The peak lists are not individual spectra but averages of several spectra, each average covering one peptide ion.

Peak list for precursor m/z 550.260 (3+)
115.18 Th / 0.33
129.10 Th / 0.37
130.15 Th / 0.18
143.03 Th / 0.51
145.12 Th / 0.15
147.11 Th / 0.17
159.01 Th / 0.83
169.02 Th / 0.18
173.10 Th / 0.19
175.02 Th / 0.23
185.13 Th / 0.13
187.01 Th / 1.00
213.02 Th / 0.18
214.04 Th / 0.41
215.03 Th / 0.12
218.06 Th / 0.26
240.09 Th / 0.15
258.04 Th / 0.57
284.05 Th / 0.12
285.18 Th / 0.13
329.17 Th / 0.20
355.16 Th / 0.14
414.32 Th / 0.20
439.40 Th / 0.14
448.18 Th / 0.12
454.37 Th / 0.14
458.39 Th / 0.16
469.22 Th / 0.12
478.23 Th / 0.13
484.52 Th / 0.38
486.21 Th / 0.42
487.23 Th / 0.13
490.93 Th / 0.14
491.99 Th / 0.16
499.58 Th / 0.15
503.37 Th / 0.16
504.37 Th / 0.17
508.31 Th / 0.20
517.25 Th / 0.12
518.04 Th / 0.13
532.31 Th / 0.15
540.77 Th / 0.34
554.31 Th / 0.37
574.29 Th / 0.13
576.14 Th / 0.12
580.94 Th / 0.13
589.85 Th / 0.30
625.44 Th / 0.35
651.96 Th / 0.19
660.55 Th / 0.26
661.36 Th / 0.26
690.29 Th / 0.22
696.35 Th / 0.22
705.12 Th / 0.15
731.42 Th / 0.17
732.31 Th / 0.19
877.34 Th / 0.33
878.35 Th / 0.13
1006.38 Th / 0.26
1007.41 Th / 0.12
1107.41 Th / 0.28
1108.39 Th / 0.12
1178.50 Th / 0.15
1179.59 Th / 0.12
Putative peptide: DAAAAAATEGDEKTEAK (prob. 0.99)
Mods: none
Molecular formula: C66H109N19O30
Monoisotopic mass: 1647.7588 Da
Share of listed intensity explained: 49%
Bonds covered: 11 of 16
Stretches of unproven order: D1-A2, G10-E12, T14-E15
Ion assignments:
115.18 Th / 0.33 "none"
129.10 Th / 0.37 "y1-H2O"
130.15 Th / 0.18 "none"
143.03 Th / 0.51 "none"
145.12 Th / 0.15 "none"
147.11 Th / 0.17 "y1"
159.01 Th / 0.83 "a2"
169.02 Th / 0.18 "b2-H2O"
173.10 Th / 0.19 "none"
175.02 Th / 0.23 "none"
185.13 Th / 0.13 "none"
187.01 Th / 1.00 "b2"
213.02 Th / 0.18 "none"
214.04 Th / 0.41 "none"
215.03 Th / 0.12 "none"
218.06 Th / 0.26 "y2"
240.09 Th / 0.15 "b3-H2O"
258.04 Th / 0.57 "b3"
284.05 Th / 0.12 "none"
285.18 Th / 0.13 "none"
329.17 Th / 0.20 "b4 or y3-H2O"
355.16 Th / 0.14 "none"
414.32 Th / 0.20 "none"
439.40 Th / 0.14 "y8++"
448.18 Th / 0.12 "y4"
454.37 Th / 0.14 "none"
458.39 Th / 0.16 "none"
469.22 Th / 0.12 "none"
478.23 Th / 0.13 "none"
484.52 Th / 0.38 "none"
486.21 Th / 0.42 "none"
487.23 Th / 0.13 "none"
490.93 Th / 0.14 "none"
491.99 Th / 0.16 "none"
499.58 Th / 0.15 "none"
503.37 Th / 0.16 "none"
504.37 Th / 0.17 "none"
508.31 Th / 0.20 "none"
517.25 Th / 0.12 "none"
518.04 Th / 0.13 "none"
532.31 Th / 0.15 "none"
540.77 Th / 0.34 "none"
554.31 Th / 0.37 "y10++"
574.29 Th / 0.13 "none"
576.14 Th / 0.12 "y5"
580.94 Th / 0.13 "none"
589.85 Th / 0.30 "y11++"
625.44 Th / 0.35 "y12++"
651.96 Th / 0.19 "b14++ or y13-H2O++"
660.55 Th / 0.26 "none"
661.36 Th / 0.26 "none"
690.29 Th / 0.22 "none"
696.35 Th / 0.22 "y14++"
705.12 Th / 0.15 "none"
731.42 Th / 0.17 "none"
732.31 Th / 0.19 "y15++"
877.34 Th / 0.33 "y8"
878.35 Th / 0.13 "y8 M+1"
1006.38 Th / 0.26 "y9"
1007.41 Th / 0.12 "y9 M+1"
1107.41 Th / 0.28 "y10"
1108.39 Th / 0.12 "y10 M+1"
1178.50 Th / 0.15 "y11"
1179.59 Th / 0.12 "y11 M+1"

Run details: The biological material was derived from Zea mays. MS/MS fragmentation: HCD. Fragment m/z values are accurate only to about 0.5.